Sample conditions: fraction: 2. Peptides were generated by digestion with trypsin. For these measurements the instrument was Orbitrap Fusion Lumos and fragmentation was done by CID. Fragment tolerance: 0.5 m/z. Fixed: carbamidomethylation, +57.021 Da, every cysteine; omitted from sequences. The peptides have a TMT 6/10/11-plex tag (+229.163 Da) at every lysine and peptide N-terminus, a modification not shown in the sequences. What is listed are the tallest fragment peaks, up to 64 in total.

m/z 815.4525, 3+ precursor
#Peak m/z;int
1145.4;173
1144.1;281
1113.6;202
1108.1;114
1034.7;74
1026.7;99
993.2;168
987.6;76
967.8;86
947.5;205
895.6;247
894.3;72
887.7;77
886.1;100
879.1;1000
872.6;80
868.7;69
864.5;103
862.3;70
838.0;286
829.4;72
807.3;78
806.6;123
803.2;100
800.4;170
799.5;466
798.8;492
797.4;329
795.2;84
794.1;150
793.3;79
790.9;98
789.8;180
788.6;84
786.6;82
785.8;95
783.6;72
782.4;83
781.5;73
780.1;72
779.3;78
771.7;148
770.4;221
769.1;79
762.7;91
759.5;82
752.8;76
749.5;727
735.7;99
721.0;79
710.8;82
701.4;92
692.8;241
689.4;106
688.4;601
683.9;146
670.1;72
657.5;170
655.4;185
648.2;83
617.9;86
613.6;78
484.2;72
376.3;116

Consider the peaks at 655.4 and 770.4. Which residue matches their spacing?
That is a gap of 115.0, so it matches aspartate (D) (residue mass 115.0).

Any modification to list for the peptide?
No.

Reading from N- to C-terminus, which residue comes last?
Lysine (K)

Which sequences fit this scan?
{"FYDDKVSALMQPSQK": "99%"}

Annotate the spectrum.
376.3 → y1
655.4 → b3
657.5 → b7²⁺
683.9 → b8-H2O²⁺
688.4 → y4
689.4 → y4 isotope
692.8 → b8²⁺
749.5 → b9²⁺
770.4 → b4
799.5 → y5-NH3
800.4 → y5-NH3 isotope
838.0 → y11²⁺
879.1 → b11²⁺
895.6 → y12²⁺
947.5 → y6
1034.7 → y14²⁺
1113.6 → y8-H2O

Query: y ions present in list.
y1, y4, y6, y11, y12 and y14.